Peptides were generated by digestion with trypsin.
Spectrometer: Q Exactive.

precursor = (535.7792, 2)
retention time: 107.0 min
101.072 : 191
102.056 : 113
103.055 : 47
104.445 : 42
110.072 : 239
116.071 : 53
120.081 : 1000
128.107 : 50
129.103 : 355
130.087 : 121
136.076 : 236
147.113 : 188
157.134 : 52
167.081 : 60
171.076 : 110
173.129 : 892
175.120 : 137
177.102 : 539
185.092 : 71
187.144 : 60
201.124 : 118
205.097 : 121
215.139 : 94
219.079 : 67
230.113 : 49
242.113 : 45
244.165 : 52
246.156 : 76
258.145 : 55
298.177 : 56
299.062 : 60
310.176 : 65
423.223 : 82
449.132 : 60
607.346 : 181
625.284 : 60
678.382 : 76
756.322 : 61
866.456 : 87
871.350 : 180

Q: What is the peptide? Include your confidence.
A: GFSTAPSLYK
Assignment confidence: 99%

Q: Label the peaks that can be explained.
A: imm. F (120.081), int. SL-CO (173.129), a2+ (177.102), y1-H2O+ (129.103), imm. Y (136.076), y1+ (147.113), y5+ (607.346), y1-NH3+ (130.087), b2+ (205.097), int. SL (201.124), y8+ (866.456), y6+ (678.382), int. PS (185.092), y2+ (310.176), int. PS-H2O (167.081), int. PSL (298.177)

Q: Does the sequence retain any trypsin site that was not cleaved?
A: No missed cleavages.